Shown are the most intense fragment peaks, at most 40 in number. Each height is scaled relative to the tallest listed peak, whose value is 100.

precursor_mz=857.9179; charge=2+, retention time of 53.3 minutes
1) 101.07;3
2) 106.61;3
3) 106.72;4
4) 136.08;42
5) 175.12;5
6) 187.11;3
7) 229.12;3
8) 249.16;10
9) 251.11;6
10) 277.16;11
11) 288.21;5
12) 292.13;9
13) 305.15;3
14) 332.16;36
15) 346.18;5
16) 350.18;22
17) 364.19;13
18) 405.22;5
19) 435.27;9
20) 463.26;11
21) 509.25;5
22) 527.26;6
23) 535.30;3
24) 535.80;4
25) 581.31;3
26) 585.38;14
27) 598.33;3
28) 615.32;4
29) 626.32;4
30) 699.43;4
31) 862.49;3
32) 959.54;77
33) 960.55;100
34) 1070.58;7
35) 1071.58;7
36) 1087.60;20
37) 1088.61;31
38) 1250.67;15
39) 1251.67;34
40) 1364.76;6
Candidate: DLLSLTM(+15.99)YM(+15.99)PQNEK
Confidence: toss-up
Fragment assignments:
136.08: Y immonium
229.12: b2
615.32: y5

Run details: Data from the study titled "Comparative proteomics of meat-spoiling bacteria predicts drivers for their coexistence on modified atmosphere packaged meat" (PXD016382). The sample: material: bacterial cells; medium: meat simulation medium; time: exponential growth phase. Digestion was done with trypsin. Acquisition details: instrument Q Exactive HF-X, fragmentation HCD.